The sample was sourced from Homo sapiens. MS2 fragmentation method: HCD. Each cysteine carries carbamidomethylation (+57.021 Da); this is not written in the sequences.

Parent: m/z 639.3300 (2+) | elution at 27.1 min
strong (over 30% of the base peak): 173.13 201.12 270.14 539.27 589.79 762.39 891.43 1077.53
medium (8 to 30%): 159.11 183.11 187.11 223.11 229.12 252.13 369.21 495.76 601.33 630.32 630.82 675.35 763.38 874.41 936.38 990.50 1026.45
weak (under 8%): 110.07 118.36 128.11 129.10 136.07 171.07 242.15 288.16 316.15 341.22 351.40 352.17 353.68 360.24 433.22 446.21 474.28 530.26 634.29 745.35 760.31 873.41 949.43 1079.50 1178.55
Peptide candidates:
1. VTSVESNSNGRK - very likely, 90%
Modifications: none | Formula: C50H88N18O21 | Theoretical neutral mass: 1276.6371 Da | Mass error: +6.5 ppm | Bond coverage: 8 of 11 | Protein: Pleckstrin (PLEK, P08567) | Location: 297-308 | Observed mass: 1276.645 Da
Peak annotations: {"y1-18": 129.10, "internal SV-28": 159.11, "a2": 173.13, "b2-18": 183.11, "internal SV": 187.11, "b2": 201.12, "internal VE": 229.12, "b3-18": 270.14, "b3": 288.16, "internal SVE": 316.15, "y3": 360.24, "b4-18": 369.21, "y8(2+)": 446.21, "y4": 474.28, "y9(2+)": 495.76, "y10-18(2+)": 530.26, "y10(2+)": 539.27, "y11(2+)": 589.79, "precursor-18(2+)": 630.32, "precursor-17(2+)": 630.82, "y6": 675.35, "y7-17": 745.35, "y7": 762.39, "y8-18": 873.41, "y8-17": 874.41, "y8": 891.43, "y9": 990.50, "y10": 1077.53}